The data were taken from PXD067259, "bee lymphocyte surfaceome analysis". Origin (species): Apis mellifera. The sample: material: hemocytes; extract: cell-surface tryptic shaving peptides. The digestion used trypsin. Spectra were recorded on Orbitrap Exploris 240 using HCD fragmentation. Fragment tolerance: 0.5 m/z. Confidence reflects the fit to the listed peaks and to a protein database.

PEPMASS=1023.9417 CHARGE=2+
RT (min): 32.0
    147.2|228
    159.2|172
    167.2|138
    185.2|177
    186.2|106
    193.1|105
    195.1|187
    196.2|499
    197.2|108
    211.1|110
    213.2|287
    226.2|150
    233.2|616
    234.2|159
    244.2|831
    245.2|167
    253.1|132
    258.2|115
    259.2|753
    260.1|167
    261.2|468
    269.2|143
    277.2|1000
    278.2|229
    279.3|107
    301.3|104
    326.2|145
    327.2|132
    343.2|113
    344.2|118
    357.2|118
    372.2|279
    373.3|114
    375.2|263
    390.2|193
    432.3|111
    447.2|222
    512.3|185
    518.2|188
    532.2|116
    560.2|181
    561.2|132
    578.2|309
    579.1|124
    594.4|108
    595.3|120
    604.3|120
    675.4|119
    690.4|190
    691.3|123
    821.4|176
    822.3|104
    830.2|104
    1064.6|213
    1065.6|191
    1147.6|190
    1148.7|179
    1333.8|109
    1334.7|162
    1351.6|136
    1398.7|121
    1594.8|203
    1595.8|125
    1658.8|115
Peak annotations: b_2 at 277.2 | y_2 at 244.2 | b_2-H2O at 259.2 | b_3-H2O at 372.2 | y_3 at 375.2 | y_1 at 147.2 | y_9 at 1064.6 | b_3 at 390.2 | y_4 at 512.3 | immonium W at 159.2 | y_2-H2O at 226.2 | y_5 at 675.4 | y_3-H2O at 357.2
Candidate: EM(+15.99)LPYWM(+15.99)SSSQYHMPK (confidence 0.99)
PTMs: oxidation on M2 and oxidation on M7 | Molecular formula: C91H131N21O27S3 | Error: +0.1 ppm | Explained intensity: 34% | Cleavages seen: 8 of 15 | Source protein: Hexamerin 70c (Hex70c, A0A8U1C2Y4) | Protein positions: 239-254 | Precursor neutral mass: 2045.869 Da | Residues whose order the peaks leave open: E1-M2, P4-M7, S8-Q11